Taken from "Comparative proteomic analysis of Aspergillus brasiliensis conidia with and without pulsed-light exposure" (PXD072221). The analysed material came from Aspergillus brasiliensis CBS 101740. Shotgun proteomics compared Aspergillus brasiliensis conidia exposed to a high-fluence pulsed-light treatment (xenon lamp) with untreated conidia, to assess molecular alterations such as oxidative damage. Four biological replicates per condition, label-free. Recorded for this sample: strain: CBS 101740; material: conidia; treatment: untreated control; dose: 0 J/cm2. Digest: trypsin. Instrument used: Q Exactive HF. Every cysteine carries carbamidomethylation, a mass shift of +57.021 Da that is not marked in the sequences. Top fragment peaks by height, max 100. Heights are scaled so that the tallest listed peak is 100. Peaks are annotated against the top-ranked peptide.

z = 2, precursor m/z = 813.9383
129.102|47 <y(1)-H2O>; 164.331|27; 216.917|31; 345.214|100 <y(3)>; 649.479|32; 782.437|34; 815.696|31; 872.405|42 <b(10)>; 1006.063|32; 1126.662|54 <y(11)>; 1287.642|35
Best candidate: GGDASIKDGAPLSLPTK [60%]